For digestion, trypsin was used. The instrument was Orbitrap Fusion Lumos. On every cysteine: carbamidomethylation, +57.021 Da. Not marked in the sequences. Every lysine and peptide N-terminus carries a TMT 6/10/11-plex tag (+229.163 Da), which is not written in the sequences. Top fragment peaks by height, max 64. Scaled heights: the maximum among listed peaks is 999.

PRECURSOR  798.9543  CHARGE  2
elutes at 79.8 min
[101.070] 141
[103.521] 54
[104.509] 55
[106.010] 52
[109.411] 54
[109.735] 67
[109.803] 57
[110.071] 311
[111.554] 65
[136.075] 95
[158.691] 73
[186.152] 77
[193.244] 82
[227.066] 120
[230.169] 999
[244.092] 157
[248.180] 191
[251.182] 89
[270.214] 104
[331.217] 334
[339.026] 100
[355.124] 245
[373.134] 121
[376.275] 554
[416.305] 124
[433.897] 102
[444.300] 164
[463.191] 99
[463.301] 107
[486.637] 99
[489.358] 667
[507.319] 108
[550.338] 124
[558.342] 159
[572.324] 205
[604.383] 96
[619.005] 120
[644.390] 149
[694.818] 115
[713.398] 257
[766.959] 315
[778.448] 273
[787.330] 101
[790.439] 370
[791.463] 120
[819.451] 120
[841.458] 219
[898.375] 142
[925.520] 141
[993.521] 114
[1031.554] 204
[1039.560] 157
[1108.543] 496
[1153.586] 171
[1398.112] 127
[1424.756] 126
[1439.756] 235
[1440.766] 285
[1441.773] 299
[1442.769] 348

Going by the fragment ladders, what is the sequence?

The uncharged mass of the precursor at m/z 798.9543 (2+) is 1595.894 Da.

The y series is read from the C-terminus and starts from water plus a proton (19.018):
y1 376.275: +357.257 = K(+229.16)
y2 489.358: +113.083 = L/I
y3 604.383: +115.025 = D
y5 778.448: +174.065 = perhaps S + S
y6 925.520: +147.072 = F
y7 1039.560: +114.040 = N
MH+ minus the last y ion: 557.34 = residues left unassigned

Start at 1.007 (a proton) and follow the b series from the N-terminus:
b1 331.217: +330.210 = T with the terminal +229.16
b2 444.300: +113.083 = L/I
b3 558.342: +114.042 = N
b5 819.451: +261.109 = a gap (could be F + N, in either order)
b7 993.521: +174.070 = perhaps S + S
b8 1108.543: +115.022 = D
Step from the final b ion to the whole peptide (MH+ - H2O): 470.35 = a gap (could be K(+229.16) + L/I, in either order)

Reading, N- to C-terminus: TLNNF<174.070>DLK (unresolved stretches are given as masses). L stands for leucine or isoleucine, which have the same mass.

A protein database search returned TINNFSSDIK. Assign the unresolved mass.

174.070 Da is SS, whose residues add up to 174.064.
Total: 1595.892 Da calculated, 1595.894 Da from the precursor.

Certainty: confident
Peak identities: whole tag = 230.169; b1 = 331.217; y1 = 376.275; a2 = 416.305; b2 = 444.300; internal-NNFS = 463.191; y2 = 489.358; b3 = 558.342; y3 = 604.383; y5 = 778.448; precursor-17^2 = 790.439; a5 = 791.463; b5 = 819.451; y6 = 925.520; b7 = 993.521; y7 = 1039.560; b8 = 1108.543